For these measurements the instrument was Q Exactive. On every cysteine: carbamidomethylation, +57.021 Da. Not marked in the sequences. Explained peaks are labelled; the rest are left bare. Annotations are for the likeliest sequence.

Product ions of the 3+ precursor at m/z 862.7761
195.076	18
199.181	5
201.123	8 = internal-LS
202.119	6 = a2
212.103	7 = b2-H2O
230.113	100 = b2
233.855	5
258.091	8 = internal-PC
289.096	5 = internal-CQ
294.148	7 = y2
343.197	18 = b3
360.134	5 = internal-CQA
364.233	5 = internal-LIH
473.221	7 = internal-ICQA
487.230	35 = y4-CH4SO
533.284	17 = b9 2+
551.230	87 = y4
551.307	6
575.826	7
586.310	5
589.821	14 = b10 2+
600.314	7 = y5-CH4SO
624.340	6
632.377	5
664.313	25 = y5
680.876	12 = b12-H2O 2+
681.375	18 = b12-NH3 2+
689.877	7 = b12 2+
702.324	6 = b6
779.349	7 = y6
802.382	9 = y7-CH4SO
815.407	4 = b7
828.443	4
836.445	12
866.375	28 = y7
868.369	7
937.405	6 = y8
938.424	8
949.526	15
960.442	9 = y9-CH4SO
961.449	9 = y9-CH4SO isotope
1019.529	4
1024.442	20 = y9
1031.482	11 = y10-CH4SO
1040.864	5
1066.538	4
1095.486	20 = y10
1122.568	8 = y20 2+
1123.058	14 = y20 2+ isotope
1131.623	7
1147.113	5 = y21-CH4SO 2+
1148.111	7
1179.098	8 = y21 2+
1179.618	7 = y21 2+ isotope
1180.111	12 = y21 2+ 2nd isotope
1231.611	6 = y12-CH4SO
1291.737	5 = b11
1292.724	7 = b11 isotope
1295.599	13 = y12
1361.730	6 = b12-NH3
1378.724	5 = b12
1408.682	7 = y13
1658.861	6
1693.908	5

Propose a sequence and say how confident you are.
1. TQICQALIHLLSLASASDLPCM(+15.99)K - 0.99

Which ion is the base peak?
For m/z 230.113, the assignment is b2: the first 2 residues (TQ), charge 1+.

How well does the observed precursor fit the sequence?
Theoretical m/z 862.7745; mass error +1.9 ppm.